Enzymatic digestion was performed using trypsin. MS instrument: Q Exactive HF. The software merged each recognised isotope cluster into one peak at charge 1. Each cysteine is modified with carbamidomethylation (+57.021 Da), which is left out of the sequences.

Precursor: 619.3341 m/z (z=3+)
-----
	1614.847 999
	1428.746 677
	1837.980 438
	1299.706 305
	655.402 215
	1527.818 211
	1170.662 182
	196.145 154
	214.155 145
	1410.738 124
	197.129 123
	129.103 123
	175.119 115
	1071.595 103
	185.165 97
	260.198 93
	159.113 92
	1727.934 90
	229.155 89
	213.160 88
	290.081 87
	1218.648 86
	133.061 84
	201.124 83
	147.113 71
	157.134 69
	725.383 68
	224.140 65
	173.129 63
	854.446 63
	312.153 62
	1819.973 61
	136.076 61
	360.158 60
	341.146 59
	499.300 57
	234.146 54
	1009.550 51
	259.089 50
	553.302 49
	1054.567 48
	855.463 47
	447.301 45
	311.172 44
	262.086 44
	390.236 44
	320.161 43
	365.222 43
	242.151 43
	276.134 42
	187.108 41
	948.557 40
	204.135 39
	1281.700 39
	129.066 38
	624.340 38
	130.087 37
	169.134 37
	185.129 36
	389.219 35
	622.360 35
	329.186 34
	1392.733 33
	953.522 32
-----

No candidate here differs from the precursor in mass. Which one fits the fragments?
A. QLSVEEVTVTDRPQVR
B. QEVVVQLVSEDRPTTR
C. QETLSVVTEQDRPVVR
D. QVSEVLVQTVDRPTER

A, peptide QLSVEEVTVTDRPQVR. Count the b and y ions that match: 12 for A, 2 for B, 2 for C and 2 for D.

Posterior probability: 0.99
Peak identities:
int(SV-CO)	159.11
int(LS-CO)	173.13
y1	175.12
int(SV)	187.11
int(LS)	201.12
a2	214.16
b2-H2O	224.14
b2	242.15
b3-H2O	311.17
b3-NH3	312.15
b3	329.19
y4	499.30
y5	655.40
y7-NH3	854.45
y15-H2O++	855.46
y8-NH3	953.52
y9-NH3	1054.57
y9	1071.60
y10	1170.66
y11-H2O	1281.70
y11	1299.71
y12-H2O	1410.74
y12	1428.75
y13	1527.82
y14	1614.85
y15	1727.93